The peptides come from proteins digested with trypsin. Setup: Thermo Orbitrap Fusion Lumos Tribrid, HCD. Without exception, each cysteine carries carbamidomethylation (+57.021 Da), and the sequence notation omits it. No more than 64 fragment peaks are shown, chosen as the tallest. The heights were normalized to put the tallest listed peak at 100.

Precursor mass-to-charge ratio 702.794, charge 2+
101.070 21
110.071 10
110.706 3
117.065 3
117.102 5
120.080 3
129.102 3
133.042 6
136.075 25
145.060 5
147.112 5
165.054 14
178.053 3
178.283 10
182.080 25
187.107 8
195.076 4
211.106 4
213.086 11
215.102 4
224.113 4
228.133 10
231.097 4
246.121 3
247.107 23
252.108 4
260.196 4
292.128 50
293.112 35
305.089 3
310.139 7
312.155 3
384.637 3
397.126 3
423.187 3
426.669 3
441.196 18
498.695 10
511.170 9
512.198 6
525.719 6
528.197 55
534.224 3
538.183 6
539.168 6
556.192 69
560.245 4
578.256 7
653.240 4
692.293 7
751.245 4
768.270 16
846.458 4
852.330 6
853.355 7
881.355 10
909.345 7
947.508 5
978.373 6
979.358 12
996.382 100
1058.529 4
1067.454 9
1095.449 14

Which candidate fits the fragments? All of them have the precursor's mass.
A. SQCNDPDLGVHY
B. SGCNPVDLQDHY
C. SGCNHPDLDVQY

Which one? C, SGCNHPDLDVQY. Ion types: b and y; matched: 1 for A, 3 for B and 12 for C.

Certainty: very strong
Fragment annotation: 996.382 = b9, 556.192 = b5, 528.197 = a5, 292.128 = y2-H2O, 293.112 = y2-NH3, 182.080 = y1, 136.075 = immonium Y, 101.070 = immonium Q, 441.196 = internal-PDLD, 768.270 = b7, 1095.449 = b10, 979.358 = b9-NH3, 213.086 = internal-PD, 498.695 = b9^2, 228.133 = internal-VQ, 881.355 = b8, 110.071 = immonium H, 1067.454 = a10, 187.107 = internal-DV-CO, 310.139 = y2, 853.355 = a8, 133.042 = immonium C(cam), 539.168 = b5-NH3, 538.183 = b5-H2O, 978.373 = b9-H2O, 145.060 = b2, 252.108 = internal-NH, 751.245 = b7-NH3, 653.240 = b6, 215.102 = internal-DV, 224.113 = internal-NH-CO, 305.089 = b3, 117.065 = a2, 384.637 = b7^2